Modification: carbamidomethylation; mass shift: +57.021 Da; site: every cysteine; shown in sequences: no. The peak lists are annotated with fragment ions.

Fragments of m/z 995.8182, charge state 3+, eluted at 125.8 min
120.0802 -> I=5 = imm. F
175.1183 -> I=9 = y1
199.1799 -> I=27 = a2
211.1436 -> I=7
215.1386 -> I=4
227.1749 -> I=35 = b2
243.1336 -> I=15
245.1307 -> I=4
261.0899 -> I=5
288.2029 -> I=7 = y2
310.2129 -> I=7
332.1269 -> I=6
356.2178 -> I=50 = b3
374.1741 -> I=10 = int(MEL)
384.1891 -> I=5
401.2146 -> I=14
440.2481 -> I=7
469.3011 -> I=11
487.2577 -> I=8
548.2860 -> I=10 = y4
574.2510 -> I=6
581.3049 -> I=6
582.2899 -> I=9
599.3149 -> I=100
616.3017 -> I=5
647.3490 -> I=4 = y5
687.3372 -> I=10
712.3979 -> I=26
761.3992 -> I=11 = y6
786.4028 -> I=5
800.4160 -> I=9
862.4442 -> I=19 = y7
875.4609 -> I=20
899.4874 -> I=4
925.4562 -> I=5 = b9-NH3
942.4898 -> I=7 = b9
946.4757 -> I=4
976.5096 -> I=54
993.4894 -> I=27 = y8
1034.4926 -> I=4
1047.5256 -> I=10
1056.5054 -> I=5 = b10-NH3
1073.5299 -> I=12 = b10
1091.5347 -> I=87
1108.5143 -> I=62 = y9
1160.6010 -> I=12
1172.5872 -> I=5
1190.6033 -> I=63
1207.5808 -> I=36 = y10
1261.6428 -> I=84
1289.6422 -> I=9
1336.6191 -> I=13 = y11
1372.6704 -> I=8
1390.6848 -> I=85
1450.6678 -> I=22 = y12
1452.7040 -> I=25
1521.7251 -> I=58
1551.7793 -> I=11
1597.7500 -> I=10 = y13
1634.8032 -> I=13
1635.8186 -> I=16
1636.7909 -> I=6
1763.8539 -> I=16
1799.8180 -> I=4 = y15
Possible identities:
* LLEVSNNTAMLTTFNEVDMTNVMELR: very high, 99%
Mods: none | Calculated mass: 2984.4293 Da | Cleavages seen: 17 of 25 | Protein: Dihydrolipoyllysine-residue succinyltransferase component of 2-oxoglutarate dehydrogenase complex (odhB, Q99U75) | Taxon: Staphylococcus aureus | Measured neutral mass: 2984.433 Da | Order not fixed by the main ion series: V4-A9, M23-E24
Apparently also in the isolation window: TGAPLVYELTDDLEVIDK [z=2] - 440.2481: b5, 946.4757: y8, 1047.5256: y9, 1160.6010: y10, 1289.6422: y11, 1452.7040: y12, 1551.7793: y13

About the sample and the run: The sample is from Staphylococcus aureus. enzyme=trypsin. Which instrument? Orbitrap Fusion Lumos.